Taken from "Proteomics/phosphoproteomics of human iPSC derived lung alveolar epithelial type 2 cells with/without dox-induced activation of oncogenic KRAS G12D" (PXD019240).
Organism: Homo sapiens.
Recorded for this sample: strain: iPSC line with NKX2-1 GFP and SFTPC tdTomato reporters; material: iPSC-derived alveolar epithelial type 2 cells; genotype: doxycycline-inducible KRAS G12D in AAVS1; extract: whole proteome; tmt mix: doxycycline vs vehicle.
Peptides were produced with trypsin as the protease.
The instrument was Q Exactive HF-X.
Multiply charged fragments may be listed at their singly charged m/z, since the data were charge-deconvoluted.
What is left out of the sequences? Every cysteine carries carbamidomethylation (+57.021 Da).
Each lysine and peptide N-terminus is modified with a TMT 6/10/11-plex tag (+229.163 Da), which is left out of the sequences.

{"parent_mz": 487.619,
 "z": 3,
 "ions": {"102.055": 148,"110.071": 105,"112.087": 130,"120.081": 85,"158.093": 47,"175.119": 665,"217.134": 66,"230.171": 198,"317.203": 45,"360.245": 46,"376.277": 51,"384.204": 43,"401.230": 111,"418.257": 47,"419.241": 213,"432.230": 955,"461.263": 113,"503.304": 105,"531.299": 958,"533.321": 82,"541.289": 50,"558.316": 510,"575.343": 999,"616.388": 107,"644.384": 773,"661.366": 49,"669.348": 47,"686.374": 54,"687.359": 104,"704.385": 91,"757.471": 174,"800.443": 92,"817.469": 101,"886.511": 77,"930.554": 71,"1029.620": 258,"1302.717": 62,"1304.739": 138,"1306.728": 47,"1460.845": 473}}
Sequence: SDVLLEPFRR
Est. probability: 0.99
Modified residues: only the fixed ones
Formula: C63[13C]4H110N17[15N]O18
Calculated mass: 1459.8350 Da
Cleavages seen: 7 of 9
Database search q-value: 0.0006
Species: Homo sapiens
Residues the ladder does not order: P7-R9
Labelled peaks: 575.343 (y4), 531.299 (b3), 432.230 (b2), 644.384 (b4), 175.119 (y1), 558.316 (y4-NH3), 1460.845 (parent), 1029.620 (y8), 230.171 (intact tag), 757.471 (b5), 102.055 (immonium E), 112.087 (immonium R-NH3), 461.263 (y3-NH3), 401.230 (internal-PFR), 616.388 (a4), 503.304 (a3), 687.359 (y5-NH3), 817.469 (y6), 800.443 (y6-NH3), 704.385 (y5), 120.081 (immonium F), 886.511 (b6), 930.554 (y7), 686.374 (y5-H2O), 158.093 (y1-NH3), 317.203 (b1)